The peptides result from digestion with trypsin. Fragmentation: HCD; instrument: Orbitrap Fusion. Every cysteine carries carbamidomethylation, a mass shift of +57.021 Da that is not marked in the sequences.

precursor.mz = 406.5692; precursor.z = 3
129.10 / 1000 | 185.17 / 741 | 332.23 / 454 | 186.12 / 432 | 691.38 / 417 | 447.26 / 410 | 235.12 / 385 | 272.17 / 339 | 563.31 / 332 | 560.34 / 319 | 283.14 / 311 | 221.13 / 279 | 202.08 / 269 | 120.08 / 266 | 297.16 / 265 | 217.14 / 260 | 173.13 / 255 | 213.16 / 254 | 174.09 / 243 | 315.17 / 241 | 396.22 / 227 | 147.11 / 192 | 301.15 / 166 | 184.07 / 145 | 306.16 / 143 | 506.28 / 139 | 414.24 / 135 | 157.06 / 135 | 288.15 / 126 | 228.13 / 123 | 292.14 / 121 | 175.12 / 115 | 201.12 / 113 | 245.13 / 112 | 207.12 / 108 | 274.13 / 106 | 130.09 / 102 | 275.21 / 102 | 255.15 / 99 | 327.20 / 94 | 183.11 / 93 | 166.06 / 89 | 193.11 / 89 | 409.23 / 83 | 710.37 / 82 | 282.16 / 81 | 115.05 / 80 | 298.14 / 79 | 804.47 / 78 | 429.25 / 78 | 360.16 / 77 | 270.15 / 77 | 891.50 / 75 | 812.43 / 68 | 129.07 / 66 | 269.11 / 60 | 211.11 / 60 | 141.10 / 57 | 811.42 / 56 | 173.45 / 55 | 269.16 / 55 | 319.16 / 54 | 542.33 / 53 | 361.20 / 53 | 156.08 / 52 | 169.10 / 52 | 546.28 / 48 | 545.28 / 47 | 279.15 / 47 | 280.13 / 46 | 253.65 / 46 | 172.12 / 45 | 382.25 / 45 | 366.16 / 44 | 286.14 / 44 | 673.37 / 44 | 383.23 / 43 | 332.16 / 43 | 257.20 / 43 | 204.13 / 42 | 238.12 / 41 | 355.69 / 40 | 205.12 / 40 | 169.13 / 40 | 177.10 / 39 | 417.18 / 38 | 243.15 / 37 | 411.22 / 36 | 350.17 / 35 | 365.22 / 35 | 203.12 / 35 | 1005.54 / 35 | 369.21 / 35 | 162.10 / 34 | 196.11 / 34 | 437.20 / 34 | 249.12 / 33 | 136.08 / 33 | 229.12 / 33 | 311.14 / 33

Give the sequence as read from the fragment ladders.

Given a precursor m/z of 406.5692 and a charge of 3+, the neutral mass equals 1216.686 Da.

y fragments, read from the C-terminus, starting with one water and one proton (19.018):
y1 147.11: +128.09 = K
y2 275.21: +128.10 = K
y3 332.23: +57.02 = G
y4 447.26: +115.03 = D
y5 560.34: +113.08 = L/I
y6 691.38: +131.04 = M
y7 804.47: +113.09 = L/I
y8 891.50: +87.03 = S
y9 1005.54: +114.04 = N
Last y ion to MH+: 212.15 = tentatively L/I + V, order unknown

b ions in order from the N-terminus, measured from a proton (1.007):
b2 213.16: +212.15 = tentatively L/I + V, order unknown
b3 327.20: +114.04 = N
b4 414.24: +87.04 = S

These singly charged ions give only part of the sequence: [212.15 Da]NSLMLDGKK. L = Leu or Ile.

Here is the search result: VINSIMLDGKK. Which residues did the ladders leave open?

- VI: calculated 212.152, observed 212.15
Calculated mass 1216.685 Da; observed 1216.686 Da.

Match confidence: 99%
Annotation:
* 129.10 = y1-H2O
* 130.09 = y1-NH3
* 147.11 = y1
* 185.17 = a2
* 213.16 = b2
* 257.20 = y2-H2O
* 275.21 = y2
* 286.14 = internal LDG
* 297.16 = internal INS-H2O
* 301.15 = internal DGK
* 315.17 = internal INS
* 327.20 = b3
* 332.16 = internal SIM
* 332.23 = y3
* 360.16 = internal MLD
* 396.22 = b4-H2O
* 414.24 = b4
* 417.18 = internal MLDG
* 429.25 = y4-H2O
* 447.26 = y4
* 542.33 = y5-H2O
* 560.34 = y5
* 673.37 = y6-H2O
* 691.38 = y6
* 804.47 = y7
* 891.50 = y8
* 1005.54 = y9